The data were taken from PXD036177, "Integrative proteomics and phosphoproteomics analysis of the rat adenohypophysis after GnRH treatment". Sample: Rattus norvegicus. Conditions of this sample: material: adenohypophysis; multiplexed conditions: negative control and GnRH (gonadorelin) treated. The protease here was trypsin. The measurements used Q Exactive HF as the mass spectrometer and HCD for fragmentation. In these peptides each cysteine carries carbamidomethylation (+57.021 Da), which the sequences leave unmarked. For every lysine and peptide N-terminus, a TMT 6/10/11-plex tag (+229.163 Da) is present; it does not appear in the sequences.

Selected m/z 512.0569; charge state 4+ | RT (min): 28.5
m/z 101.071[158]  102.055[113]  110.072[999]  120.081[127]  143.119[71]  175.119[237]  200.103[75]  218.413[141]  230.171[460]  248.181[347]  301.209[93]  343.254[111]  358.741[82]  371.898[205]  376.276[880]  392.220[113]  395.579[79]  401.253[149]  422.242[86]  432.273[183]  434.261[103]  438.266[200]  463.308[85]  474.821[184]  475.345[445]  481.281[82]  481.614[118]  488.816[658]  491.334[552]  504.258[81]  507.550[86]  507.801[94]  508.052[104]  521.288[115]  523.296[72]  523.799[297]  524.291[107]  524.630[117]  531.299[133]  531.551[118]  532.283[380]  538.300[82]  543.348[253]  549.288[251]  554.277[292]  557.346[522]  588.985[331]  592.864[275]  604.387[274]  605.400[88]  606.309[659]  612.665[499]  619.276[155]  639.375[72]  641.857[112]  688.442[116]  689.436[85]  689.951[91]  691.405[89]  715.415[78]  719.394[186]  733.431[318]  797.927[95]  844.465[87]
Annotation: 376.276: y1, 475.345: y2, 604.387: y3, 733.431: y4, 358.741: b2++, 432.273: b3++, 488.816: b4++, 557.346: b5++, 371.898: b5+++, 592.864: b6++, 395.579: b6+++, 438.266: b7+++, 481.281: b8+++, 524.291: b9+++, 715.415: y4-H2O, 844.465: y5-NH3, 422.242: y5-H2O++, 507.550: precursor-H2O++++, 507.801: precursor-NH3++++, 200.103: internal AQ, 101.071: immonium Q, 102.055: immonium E, 110.072: immonium H, 120.081: immonium F, 230.171: intact tag, 481.614: b8+++ isotope, 508.052: precursor-NH3++++ isotope, 524.630: b9+++ isotope
Proposed sequence: KEFLHAQEEVK
Est. probability: 99%
Formula: C85[13C]12H156N19[15N]3O25
Matched intensity: 51%
Bond coverage: 9 of 10
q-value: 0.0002
From protein: 26S proteasome regulatory subunit 6B (Psmc4, Q63570)
Position in protein: 70-80
Organism: Rattus norvegicus